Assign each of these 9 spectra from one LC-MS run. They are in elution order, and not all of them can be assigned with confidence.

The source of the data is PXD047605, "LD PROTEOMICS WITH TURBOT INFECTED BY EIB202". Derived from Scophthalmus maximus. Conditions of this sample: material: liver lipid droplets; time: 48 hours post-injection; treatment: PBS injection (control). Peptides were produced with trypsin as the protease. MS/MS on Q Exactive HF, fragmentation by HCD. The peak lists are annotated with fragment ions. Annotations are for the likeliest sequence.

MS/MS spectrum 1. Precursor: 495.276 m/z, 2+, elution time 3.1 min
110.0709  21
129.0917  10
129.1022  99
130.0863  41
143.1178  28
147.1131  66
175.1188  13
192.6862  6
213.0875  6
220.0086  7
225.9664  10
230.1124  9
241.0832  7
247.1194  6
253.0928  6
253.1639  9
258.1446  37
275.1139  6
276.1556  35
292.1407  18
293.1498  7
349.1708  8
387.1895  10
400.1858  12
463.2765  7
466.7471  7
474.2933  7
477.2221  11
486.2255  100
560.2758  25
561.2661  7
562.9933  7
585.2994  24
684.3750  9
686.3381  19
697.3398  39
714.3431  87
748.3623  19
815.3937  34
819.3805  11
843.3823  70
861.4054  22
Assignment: none found
Observed mass: 988.537 Da

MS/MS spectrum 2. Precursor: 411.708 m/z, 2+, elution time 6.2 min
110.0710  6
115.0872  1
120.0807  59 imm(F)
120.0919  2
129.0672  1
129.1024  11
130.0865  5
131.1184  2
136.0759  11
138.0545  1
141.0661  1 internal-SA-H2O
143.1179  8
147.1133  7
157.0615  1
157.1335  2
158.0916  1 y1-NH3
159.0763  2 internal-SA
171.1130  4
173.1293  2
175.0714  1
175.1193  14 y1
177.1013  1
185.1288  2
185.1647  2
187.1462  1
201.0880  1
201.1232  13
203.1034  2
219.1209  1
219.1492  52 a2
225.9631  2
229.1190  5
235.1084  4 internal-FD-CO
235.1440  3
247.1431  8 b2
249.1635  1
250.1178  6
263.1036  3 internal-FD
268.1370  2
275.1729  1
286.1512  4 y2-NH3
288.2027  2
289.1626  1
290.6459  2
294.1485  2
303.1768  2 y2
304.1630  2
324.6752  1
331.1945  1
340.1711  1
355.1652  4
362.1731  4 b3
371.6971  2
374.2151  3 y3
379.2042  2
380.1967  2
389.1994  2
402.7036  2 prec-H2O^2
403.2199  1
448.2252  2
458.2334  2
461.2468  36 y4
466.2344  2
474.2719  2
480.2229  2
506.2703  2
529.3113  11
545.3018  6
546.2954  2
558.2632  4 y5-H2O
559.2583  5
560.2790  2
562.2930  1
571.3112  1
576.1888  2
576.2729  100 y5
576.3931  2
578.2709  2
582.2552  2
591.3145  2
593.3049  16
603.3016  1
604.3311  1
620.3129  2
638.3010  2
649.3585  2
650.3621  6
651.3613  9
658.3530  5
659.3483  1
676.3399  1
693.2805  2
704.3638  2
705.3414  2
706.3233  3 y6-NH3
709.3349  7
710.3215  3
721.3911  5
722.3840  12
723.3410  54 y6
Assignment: VFDSAQR
Confidence in the match: 0.95
Lower-ranked matches: -
Observed mass: 821.401 Da

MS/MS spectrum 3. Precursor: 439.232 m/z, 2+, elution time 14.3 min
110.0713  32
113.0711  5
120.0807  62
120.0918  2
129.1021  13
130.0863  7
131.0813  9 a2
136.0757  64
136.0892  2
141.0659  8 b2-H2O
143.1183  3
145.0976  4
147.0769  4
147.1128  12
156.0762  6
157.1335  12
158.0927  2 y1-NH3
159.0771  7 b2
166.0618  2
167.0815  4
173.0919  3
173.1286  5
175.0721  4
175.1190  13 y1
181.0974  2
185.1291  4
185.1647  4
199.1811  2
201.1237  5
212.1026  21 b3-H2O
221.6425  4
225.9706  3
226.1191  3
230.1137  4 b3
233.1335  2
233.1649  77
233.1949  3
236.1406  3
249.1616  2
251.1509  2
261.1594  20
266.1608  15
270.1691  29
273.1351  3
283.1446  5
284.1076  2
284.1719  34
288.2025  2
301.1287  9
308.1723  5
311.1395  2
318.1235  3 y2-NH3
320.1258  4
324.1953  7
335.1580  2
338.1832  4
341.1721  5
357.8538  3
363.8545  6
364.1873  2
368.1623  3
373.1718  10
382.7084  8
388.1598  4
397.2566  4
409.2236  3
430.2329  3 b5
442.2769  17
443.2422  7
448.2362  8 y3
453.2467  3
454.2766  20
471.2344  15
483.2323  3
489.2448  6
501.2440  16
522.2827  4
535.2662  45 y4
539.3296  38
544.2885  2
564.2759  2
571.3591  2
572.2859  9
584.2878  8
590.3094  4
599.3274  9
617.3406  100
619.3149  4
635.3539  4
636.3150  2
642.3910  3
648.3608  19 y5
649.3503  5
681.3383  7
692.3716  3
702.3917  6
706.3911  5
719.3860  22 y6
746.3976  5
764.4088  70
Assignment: GTALSIC(+57.02)R
Confidence in the match: 0.60
Lower-ranked matches: -
Observed mass: 876.449 Da
Further peaks fit a co-eluting peptide: IFYGIHK (2+, m/z 439.25): y1 147.1128, b2 261.1594, y2 284.1719, y3 397.2566, y4 454.2766, y5 617.3406, y6 764.4088

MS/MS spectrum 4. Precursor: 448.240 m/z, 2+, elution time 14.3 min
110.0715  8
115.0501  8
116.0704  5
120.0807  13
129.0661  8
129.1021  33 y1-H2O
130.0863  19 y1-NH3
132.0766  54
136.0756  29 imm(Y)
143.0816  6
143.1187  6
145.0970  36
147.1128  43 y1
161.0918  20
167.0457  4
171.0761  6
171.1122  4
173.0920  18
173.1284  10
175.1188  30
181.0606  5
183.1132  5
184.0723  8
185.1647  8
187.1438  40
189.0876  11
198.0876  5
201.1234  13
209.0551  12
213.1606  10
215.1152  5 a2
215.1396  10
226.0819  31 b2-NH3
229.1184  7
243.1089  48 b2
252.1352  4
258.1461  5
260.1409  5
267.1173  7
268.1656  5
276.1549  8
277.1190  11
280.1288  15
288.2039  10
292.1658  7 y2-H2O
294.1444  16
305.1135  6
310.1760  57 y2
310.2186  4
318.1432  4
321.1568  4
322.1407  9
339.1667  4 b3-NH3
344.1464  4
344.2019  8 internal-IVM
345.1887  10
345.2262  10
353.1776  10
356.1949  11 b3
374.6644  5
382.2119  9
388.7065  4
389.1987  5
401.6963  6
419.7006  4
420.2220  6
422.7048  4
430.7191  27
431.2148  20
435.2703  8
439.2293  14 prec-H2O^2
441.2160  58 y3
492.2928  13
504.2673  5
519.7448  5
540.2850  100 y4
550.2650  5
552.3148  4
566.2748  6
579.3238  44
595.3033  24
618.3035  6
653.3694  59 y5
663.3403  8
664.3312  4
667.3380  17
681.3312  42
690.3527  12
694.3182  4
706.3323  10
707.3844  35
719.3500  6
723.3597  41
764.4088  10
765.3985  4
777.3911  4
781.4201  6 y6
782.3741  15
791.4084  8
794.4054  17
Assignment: NQIVMYK
Confidence in the match: 0.95
Lower-ranked matches: -
Observed mass: 894.465 Da
Further peaks fit a co-eluting peptide: TSQSFGLR (2+, m/z 448.23): y1 175.1188, b2 189.0876, y2 288.2039, y3 345.2262, y4 492.2928, y5 579.3238, y6 707.3844

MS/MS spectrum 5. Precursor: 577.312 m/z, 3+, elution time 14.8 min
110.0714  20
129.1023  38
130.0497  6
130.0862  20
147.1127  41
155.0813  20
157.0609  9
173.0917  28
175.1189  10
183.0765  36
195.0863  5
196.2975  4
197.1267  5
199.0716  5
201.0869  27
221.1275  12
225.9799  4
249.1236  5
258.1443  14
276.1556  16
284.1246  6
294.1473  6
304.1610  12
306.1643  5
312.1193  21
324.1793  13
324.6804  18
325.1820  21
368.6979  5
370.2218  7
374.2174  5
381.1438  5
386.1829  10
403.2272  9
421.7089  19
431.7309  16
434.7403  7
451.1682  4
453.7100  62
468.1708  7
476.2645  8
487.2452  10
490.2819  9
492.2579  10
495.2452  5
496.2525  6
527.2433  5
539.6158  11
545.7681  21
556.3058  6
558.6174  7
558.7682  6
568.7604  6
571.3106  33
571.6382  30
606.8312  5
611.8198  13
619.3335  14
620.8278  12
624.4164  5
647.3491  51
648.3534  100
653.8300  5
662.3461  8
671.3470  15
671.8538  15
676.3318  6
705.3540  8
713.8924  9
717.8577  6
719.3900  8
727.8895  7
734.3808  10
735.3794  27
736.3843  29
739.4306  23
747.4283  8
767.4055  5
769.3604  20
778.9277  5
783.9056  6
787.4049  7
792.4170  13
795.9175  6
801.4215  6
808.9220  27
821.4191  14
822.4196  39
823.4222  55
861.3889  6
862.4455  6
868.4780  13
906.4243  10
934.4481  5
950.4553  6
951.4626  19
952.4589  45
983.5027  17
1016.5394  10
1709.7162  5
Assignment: no reliable match
Observed mass: 1728.914 Da

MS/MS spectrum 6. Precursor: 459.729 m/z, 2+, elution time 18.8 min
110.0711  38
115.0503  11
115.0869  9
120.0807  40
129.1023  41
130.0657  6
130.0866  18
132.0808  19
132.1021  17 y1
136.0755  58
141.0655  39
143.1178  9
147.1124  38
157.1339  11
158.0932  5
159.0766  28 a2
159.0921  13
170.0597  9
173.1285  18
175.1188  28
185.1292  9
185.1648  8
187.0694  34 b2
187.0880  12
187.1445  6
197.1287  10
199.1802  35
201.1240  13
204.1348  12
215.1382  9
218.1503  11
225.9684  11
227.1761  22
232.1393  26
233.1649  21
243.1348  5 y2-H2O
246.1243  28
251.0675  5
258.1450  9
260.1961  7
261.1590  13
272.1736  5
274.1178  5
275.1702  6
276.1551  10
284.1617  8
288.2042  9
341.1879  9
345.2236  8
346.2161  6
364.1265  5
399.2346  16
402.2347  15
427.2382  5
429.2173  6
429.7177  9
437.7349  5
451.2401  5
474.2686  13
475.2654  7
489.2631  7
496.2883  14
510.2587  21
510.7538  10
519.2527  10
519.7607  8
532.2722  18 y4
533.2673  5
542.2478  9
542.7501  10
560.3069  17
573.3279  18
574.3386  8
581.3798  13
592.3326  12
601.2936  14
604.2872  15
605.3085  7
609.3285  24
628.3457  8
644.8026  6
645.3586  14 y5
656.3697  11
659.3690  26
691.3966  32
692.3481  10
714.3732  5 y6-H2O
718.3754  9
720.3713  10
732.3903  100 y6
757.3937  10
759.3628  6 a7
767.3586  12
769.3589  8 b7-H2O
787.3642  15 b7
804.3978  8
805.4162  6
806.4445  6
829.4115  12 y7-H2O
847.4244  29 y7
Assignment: ADSLRDEL
Confidence in the match: 0.85
Lower-ranked matches: -
Organism: Scophthalmus maximus
Observed mass: 917.443 Da

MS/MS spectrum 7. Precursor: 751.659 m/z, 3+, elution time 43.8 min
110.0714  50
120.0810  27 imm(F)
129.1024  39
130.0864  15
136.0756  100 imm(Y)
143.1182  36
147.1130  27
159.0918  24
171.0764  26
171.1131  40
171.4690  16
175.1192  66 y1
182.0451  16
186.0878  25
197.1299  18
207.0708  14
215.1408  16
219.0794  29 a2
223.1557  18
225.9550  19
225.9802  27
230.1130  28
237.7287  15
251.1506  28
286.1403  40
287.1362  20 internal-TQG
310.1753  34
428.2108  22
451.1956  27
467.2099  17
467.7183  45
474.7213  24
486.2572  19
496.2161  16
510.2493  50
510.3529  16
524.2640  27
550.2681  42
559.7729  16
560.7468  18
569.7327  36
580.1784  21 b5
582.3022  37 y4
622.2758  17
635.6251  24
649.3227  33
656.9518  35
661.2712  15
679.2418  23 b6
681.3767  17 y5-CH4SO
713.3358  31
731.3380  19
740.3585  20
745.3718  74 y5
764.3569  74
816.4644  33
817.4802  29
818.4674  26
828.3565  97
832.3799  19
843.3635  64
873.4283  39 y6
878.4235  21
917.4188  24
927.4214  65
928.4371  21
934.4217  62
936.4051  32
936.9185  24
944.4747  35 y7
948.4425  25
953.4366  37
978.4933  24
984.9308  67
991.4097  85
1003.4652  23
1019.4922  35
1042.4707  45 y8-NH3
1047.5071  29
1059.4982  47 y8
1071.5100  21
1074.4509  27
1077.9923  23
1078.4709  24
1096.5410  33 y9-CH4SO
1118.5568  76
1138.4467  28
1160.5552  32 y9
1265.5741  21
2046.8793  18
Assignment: DMGEM(+15.99)VTQGQTDAQYM(+15.99)FLR
Confidence in the match: 0.60
Lower-ranked matches: DM(+15.99)GEMVTQGQTDAQYM(+15.99)FLR - 0.35
Too few site-determining ions to place the modification firmly.
Observed mass: 2251.955 Da

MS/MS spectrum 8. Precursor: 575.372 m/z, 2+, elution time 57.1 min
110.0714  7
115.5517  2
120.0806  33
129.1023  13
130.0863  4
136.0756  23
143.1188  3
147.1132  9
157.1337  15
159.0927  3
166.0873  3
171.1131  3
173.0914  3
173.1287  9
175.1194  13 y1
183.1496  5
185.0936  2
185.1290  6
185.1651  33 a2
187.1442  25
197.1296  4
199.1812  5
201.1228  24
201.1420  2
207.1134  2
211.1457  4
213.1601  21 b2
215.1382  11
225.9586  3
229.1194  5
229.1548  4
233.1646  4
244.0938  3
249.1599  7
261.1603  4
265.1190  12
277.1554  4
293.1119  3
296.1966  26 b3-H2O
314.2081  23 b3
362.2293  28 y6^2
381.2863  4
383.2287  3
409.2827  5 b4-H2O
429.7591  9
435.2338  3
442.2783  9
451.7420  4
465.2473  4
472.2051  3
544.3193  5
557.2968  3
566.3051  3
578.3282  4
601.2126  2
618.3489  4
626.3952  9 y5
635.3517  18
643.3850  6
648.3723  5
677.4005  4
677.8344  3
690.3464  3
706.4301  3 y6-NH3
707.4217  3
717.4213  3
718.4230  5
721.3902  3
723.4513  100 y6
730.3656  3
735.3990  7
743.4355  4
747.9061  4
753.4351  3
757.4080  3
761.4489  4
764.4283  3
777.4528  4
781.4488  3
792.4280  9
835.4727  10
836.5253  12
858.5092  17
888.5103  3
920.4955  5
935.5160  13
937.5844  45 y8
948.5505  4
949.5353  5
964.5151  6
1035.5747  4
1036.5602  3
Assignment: VITLPPIIQR
Confidence in the match: 0.80
Lower-ranked matches: -
Observed mass: 1148.729 Da
Further peaks fit a co-eluting peptide: DLQDVLGNFK (2+, m/z 574.80): y1 147.1132, b2 229.1194, y4 465.2473, b4 472.2051, y5 578.3282, y6 677.4005, y7 792.4280

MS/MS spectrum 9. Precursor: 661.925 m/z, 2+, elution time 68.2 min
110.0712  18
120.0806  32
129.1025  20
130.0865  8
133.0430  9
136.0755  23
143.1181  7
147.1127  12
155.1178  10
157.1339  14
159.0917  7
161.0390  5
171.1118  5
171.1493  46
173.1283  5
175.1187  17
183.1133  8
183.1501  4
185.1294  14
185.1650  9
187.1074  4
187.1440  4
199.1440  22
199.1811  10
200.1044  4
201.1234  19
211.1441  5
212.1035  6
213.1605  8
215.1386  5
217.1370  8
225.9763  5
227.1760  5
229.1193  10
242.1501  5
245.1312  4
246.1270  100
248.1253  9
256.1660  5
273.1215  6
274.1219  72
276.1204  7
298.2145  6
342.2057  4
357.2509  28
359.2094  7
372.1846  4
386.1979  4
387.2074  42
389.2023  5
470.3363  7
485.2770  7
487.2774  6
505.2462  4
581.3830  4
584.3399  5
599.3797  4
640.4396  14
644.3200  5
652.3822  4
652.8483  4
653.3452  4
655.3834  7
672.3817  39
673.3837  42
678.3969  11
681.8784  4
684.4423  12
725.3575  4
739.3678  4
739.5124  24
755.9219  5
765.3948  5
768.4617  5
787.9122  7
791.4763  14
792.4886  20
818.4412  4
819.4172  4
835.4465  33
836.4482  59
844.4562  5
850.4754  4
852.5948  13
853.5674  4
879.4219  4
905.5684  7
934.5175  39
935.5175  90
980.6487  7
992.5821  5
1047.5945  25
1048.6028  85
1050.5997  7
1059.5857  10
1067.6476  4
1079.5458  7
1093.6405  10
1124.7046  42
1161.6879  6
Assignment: none found
Observed mass: 1321.835 Da
Several fragments fit a peptide of similar m/z: C(+57.02)LIVYPWTLR (2+, m/z 660.86): y1 175.1187, b2 274.1219, b3 387.2074, y5 672.3817, y6 835.4465, y7 934.5175, y8 1047.5945